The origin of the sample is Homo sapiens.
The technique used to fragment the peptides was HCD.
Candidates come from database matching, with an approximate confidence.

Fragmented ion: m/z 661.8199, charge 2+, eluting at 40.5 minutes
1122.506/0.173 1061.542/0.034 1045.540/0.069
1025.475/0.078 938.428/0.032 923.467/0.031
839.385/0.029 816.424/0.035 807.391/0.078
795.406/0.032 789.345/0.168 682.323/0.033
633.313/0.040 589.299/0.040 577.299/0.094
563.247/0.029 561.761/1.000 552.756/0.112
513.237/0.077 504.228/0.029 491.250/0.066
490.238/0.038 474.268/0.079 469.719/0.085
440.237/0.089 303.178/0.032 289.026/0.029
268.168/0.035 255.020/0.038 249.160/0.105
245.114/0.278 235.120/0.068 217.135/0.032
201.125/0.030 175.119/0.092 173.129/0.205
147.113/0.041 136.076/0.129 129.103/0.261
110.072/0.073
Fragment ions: y10²⁺ 561.761, a2 173.129, y10 1122.506, y10-H2O²⁺ 552.756, y5 577.299, y1 175.119, y4 440.237, y8²⁺ 469.719, y9 1025.475, y7 807.391, y9²⁺ 513.237, Imm-H 110.072, y8 938.428, y3 303.178, b2 201.125, y9-H2O²⁺ 504.228
Match: SIPSMTQ[+0.9840]HHAGR
Est. probability: 99%
Mods: deamidation on Q7
Monoisotopic mass: 1321.6197 Da
Intensity explained: 57%
Bonds covered: 8 of 11
From protein: Leukocyte immunoglobulin-like receptor subfamily A member 6 (LILRA6, Q6PI73)
Taxon: Homo sapiens
Residues whose order the peaks leave open: S1-I2, T6-Q7, A10-G11